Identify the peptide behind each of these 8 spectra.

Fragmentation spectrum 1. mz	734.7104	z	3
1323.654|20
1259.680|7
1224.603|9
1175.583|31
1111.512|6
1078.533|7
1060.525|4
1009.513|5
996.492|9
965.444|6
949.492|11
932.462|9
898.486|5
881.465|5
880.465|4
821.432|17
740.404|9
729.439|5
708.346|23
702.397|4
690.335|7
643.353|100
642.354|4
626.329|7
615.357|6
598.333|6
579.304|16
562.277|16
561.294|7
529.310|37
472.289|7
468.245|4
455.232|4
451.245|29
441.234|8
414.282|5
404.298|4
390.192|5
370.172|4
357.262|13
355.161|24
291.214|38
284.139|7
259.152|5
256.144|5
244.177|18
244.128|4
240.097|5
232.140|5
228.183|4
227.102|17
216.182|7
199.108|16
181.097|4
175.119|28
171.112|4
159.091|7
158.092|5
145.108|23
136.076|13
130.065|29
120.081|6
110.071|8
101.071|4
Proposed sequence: (itraq4)-VIGDNPWTPEQLEQC(cam)K(itraq4) (confident, 99%)
Mods: an iTRAQ 4-plex tag on the N-terminus, carbamidomethylation on C15 and an iTRAQ 4-plex tag on K16
Matched intensity: 70%
Protein's organism: Mus musculus
Observed mass: 2201.109 Da
Fragment annotation: 291.214 -> y1, 451.245 -> y2, 579.304 -> y3, 708.346 -> y4, 821.432 -> y5, 949.492 -> y6, 1078.533 -> y7, 1175.583 -> y8, 244.177 -> b1, 357.262 -> b2, 414.282 -> b3, 529.310 -> b4, 643.353 -> b5, 740.404 -> b6, 561.294 -> y3-H2O, 562.277 -> y3-NH3, 690.335 -> y4-H2O, 932.462 -> y6-NH3, 1060.525 -> y7-H2O, 626.329 -> b5-NH3, 1009.513 -> b8-H2O, 216.182 -> a1, 615.357 -> a5, 171.112 -> int(IG), 181.097 -> int(TP-H2O), 199.108 -> int(TP), 227.102 -> int(PE), 256.144 -> int(PW-CO), 284.139 -> int(PW), 355.161 -> int(PEQ), 468.245 -> int(PEQL), 101.071 -> immonium Q, 159.091 -> immonium W, 145.108 -> tag ion

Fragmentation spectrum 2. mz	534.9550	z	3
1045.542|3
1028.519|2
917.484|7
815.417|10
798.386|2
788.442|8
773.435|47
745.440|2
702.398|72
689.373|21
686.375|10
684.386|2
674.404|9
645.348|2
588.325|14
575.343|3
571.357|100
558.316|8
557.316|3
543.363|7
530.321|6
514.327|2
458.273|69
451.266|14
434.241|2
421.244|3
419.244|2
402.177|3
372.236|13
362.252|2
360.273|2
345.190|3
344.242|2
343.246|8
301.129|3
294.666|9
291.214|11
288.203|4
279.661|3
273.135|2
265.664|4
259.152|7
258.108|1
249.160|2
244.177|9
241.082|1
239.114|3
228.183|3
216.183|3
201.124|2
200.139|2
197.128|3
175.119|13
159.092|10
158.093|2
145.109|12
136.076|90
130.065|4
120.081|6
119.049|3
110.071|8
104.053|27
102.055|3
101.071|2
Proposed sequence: (itraq4)-NLWQEVTHYLR (confident, 99%)
Mods: an iTRAQ 4-plex tag on the N-terminus
Matched intensity: 40%
Protein's organism: Mus musculus
Observed mass: 1601.843 Da
Fragment annotation: 175.119 -> y1, 288.203 -> y2, 451.266 -> y3, 588.325 -> y4, 294.666 -> y4^2+, 689.373 -> y5, 345.190 -> y5^2+, 788.442 -> y6, 917.484 -> y7, 1045.542 -> y8, 259.152 -> b1, 372.236 -> b2, 558.316 -> b3, 686.375 -> b4, 815.417 -> b5, 158.093 -> y1-NH3, 434.241 -> y3-NH3, 1028.519 -> y8-NH3, 798.386 -> b5-NH3, 344.242 -> a2, 530.321 -> a3, 402.177 -> int(THY), 101.071 -> immonium Q, 102.055 -> immonium E, 110.071 -> immonium H, 136.076 -> immonium Y, 159.092 -> immonium W, 145.109 -> tag ion

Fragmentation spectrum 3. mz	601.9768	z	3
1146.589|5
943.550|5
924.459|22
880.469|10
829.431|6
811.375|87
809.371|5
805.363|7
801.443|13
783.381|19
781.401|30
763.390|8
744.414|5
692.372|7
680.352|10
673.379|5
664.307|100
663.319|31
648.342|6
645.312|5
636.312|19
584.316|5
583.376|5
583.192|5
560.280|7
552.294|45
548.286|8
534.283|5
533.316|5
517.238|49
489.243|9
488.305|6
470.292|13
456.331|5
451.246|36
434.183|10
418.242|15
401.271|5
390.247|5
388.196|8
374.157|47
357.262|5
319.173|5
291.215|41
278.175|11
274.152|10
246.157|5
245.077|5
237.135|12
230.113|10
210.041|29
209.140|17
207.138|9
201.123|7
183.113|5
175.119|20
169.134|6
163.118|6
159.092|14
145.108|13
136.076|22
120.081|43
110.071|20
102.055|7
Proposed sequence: (itraq4)-ENEFFIVTQTC(cam)K(itraq4) (confident, 99%)
Mods: an iTRAQ 4-plex tag on the N-terminus, carbamidomethylation on C11 and an iTRAQ 4-plex tag on K12
Matched intensity: 59%
Protein's organism: Mus musculus
Observed mass: 1802.909 Da
Fragment annotation: 291.215 -> y1, 451.246 -> y2, 552.294 -> y3, 680.352 -> y4, 781.401 -> y5, 880.469 -> y6, 274.152 -> b1, 388.196 -> b2, 517.238 -> b3, 664.307 -> b4, 811.375 -> b5, 924.459 -> b6, 534.283 -> y3-H2O, 763.390 -> y5-H2O, 246.157 -> a1, 489.243 -> a3, 636.312 -> a4, 783.381 -> a5, 183.113 -> int(VT-H2O), 201.123 -> int(VT), 230.113 -> int(TQ), 102.055 -> immonium E, 120.081 -> immonium F, 145.108 -> tag ion

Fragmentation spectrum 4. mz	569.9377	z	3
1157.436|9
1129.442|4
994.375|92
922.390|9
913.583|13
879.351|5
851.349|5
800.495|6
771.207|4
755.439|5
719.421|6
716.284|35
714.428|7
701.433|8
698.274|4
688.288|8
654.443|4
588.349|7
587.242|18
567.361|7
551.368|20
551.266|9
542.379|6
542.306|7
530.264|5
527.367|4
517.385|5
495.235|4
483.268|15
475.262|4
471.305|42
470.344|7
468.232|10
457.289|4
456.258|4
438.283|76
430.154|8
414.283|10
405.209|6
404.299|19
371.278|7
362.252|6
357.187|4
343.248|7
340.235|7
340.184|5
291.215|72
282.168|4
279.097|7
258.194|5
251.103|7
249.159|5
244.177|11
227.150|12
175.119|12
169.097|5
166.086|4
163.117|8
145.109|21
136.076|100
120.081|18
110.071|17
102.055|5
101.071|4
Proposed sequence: (ac)-GTRDDEYDYLFK(itraq4) (confident, 99%)
Mods: acetylation on the N-terminus and an iTRAQ 4-plex tag on K12
Matched intensity: 59%
Observed mass: 1706.791 Da
Fragment annotation: 291.215 -> y1, 438.283 -> y2, 551.368 -> y3, 714.428 -> y4, 357.187 -> b3, 587.242 -> b5, 716.284 -> b6, 879.351 -> b7, 994.375 -> b8, 1157.436 -> b9, 698.274 -> b6-H2O, 688.288 -> a6, 851.349 -> a7, 1129.442 -> a9, 251.103 -> int(YD-CO), 279.097 -> int(YD), 102.055 -> immonium E, 120.081 -> immonium F, 136.076 -> immonium Y, 145.109 -> tag ion

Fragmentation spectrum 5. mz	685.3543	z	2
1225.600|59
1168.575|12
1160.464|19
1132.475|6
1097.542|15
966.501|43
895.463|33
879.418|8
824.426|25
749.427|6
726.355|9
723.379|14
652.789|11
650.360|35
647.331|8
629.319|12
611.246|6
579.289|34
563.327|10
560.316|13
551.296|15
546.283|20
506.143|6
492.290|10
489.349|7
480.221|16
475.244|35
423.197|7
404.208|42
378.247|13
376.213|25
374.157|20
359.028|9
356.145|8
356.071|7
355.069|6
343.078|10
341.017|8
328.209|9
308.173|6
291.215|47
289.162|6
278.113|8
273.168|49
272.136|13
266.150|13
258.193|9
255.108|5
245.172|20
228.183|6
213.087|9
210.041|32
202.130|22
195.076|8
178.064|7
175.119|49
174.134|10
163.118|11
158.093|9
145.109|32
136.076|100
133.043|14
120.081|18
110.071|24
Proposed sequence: (itraq4)-GAMAATYSALNR (confident, 99%)
Mods: an iTRAQ 4-plex tag on the N-terminus
Matched intensity: 52%
Protein's organism: Mus musculus
Observed mass: 1368.694 Da
Fragment annotation: 175.119 -> y1, 289.162 -> y2, 560.316 -> y5, 723.379 -> y6, 824.426 -> y7, 895.463 -> y8, 966.501 -> y9, 1097.542 -> y10, 1168.575 -> y11, 202.130 -> b1, 273.168 -> b2, 404.208 -> b3, 475.244 -> b4, 546.283 -> b5, 647.331 -> b6, 158.093 -> y1-NH3, 272.136 -> y2-NH3, 629.319 -> b6-H2O, 879.418 -> b8-H2O, 174.134 -> a1, 245.172 -> a2, 376.213 -> a3, 136.076 -> immonium Y, 145.109 -> tag ion

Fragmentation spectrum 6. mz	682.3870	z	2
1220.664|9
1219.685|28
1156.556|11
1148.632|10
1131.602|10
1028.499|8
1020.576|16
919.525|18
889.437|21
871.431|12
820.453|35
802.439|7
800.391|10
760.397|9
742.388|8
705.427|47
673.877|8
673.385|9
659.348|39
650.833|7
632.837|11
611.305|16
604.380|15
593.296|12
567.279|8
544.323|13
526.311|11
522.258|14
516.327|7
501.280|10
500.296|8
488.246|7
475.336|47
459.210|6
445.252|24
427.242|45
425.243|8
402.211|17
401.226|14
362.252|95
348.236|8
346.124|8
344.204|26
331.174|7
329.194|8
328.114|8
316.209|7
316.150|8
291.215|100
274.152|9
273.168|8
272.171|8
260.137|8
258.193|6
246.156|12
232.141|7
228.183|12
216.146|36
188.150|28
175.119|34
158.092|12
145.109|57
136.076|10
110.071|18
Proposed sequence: (itraq4)-AQTVDTEIAK(itraq4) (confident, 99%)
Mods: an iTRAQ 4-plex tag on the N-terminus and an iTRAQ 4-plex tag on K10
Matched intensity: 69%
Protein's organism: Mus musculus
Observed mass: 1362.759 Da
Fragment annotation: 291.215 -> y1, 362.252 -> y2, 475.336 -> y3, 604.380 -> y4, 705.427 -> y5, 820.453 -> y6, 919.525 -> y7, 1020.576 -> y8, 1148.632 -> y9, 216.146 -> b1, 344.204 -> b2, 445.252 -> b3, 544.323 -> b4, 659.348 -> b5, 760.397 -> b6, 889.437 -> b7, 802.439 -> y6-H2O, 1131.602 -> y9-NH3, 427.242 -> b3-H2O, 526.311 -> b4-H2O, 742.388 -> b6-H2O, 871.431 -> b7-H2O, 188.150 -> a1, 316.209 -> a2, 516.327 -> a4, 673.385 -> precursor-H2O^2+, 673.877 -> precursor-NH3^2+, 316.150 -> int(TVD), 328.114 -> int(DTE-H2O), 346.124 -> int(DTE), 459.210 -> int(DTEI), 145.109 -> tag ion

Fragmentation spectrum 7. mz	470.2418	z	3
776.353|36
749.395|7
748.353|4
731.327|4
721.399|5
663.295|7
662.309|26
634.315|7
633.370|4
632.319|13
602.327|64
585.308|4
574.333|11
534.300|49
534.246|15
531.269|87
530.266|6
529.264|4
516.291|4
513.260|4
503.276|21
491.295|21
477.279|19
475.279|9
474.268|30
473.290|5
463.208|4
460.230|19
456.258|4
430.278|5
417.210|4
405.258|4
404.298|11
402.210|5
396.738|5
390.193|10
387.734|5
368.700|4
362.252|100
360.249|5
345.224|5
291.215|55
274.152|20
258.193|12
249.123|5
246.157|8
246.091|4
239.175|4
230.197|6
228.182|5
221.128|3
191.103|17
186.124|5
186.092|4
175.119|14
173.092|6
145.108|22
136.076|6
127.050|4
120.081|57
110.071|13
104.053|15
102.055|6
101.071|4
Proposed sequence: (itraq4)-EWAMNVGDAK(itraq4) (confident, 99%)
Mods: an iTRAQ 4-plex tag on the N-terminus and an iTRAQ 4-plex tag on K10
Matched intensity: 54%
Protein's organism: Mus musculus
Observed mass: 1407.704 Da
Fragment annotation: 291.215 -> y1, 362.252 -> y2, 477.279 -> y3, 534.300 -> y4, 633.370 -> y5, 274.152 -> b1, 460.230 -> b2, 531.269 -> b3, 662.309 -> b4, 776.353 -> b5, 345.224 -> y2-NH3, 516.291 -> y4-H2O, 513.260 -> b3-H2O, 246.157 -> a1, 503.276 -> a3, 634.315 -> a4, 748.353 -> a5, 246.091 -> int(MN), 102.055 -> immonium E, 104.053 -> immonium M, 145.108 -> tag ion

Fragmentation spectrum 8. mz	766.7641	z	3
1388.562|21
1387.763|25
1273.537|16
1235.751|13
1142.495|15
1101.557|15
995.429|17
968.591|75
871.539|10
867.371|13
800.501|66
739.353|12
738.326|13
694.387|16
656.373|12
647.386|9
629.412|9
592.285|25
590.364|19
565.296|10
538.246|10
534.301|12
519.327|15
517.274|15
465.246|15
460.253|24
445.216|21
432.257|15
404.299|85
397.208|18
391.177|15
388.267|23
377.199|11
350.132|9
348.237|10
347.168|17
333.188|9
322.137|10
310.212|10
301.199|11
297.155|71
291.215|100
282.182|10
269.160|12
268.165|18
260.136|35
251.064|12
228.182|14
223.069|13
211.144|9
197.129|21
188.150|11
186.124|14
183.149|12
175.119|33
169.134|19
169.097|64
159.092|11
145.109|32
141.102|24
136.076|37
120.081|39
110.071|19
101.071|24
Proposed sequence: (itraq4)-DSLPVIAAPSMWTRPQIK(itraq4) (probable, 90%)
Mods: an iTRAQ 4-plex tag on the N-terminus and an iTRAQ 4-plex tag on K18
Matched intensity: 29%
Protein's organism: Mus musculus
Observed mass: 2297.270 Da
Fragment annotation: 291.215 -> y1, 404.299 -> y2, 629.412 -> y4, 1387.763 -> y10, 694.387 -> y10^2+, 260.136 -> b1, 347.168 -> b2, 460.253 -> b3, 656.373 -> b5, 432.257 -> a3, 310.212 -> int(LPV), 101.071 -> immonium Q, 159.092 -> immonium W, 145.109 -> tag ion

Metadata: Material from Mus musculus was analysed. Sample details: material: sperm; itraq mix: Cmtm4 knockout and wild type. Protein digestion was performed with trypsin. What were the spectra measured on? Q Exactive.